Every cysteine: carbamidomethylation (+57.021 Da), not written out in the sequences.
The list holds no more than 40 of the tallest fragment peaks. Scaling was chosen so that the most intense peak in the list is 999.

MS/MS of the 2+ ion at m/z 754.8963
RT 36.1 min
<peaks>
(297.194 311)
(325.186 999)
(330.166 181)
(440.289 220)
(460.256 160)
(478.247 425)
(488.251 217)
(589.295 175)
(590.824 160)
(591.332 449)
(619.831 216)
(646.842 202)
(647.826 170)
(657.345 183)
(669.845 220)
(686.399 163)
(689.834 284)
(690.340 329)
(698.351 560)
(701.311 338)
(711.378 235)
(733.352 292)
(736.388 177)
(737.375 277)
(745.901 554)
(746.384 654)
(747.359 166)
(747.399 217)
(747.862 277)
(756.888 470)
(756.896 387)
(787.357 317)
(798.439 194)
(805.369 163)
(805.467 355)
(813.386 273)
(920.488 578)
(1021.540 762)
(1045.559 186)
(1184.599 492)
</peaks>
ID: unknown
Measured neutral mass: 1507.778 Da

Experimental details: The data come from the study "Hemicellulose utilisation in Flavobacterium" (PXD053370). The specimen is from Flavobacterium sp. F52. Proteins were subjected to digestion with trypsin. Acquisition instrument: Orbitrap Fusion.